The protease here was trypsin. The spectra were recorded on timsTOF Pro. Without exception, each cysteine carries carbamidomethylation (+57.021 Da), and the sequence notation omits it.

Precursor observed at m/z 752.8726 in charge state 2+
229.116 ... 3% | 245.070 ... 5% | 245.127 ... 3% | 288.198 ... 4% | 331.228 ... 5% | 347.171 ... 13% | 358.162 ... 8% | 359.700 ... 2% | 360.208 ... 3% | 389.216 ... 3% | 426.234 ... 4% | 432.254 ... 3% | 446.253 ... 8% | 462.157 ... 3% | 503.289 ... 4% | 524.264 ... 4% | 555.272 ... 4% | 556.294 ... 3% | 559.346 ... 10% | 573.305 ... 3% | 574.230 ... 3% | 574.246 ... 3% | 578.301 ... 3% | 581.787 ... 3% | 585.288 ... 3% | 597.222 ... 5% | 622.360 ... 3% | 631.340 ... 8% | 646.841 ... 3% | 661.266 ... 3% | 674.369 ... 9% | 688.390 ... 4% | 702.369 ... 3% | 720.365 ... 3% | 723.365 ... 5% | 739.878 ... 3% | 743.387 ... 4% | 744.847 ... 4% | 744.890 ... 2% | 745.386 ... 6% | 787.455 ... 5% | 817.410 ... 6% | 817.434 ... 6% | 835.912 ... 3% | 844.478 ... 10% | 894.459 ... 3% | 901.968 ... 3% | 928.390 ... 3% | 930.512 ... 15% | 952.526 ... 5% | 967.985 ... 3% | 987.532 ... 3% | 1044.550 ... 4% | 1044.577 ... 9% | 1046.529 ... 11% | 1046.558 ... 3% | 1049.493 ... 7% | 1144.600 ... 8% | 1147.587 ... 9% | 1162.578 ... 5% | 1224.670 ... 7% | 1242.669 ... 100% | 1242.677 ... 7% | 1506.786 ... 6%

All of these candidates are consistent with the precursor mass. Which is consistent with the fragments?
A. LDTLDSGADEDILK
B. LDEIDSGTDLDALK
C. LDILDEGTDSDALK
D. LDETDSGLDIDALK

D, i.e. LDETDSGLDIDALK.

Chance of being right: 99%
Interpreted peaks:
331.228  y3
446.253  y4
559.346  y5
674.369  y6
787.455  y7
844.478  y8
1046.529  y10
1147.587  y11
229.116  b2
358.162  b3
574.230  b5
661.266  b6
928.390  b9-H2O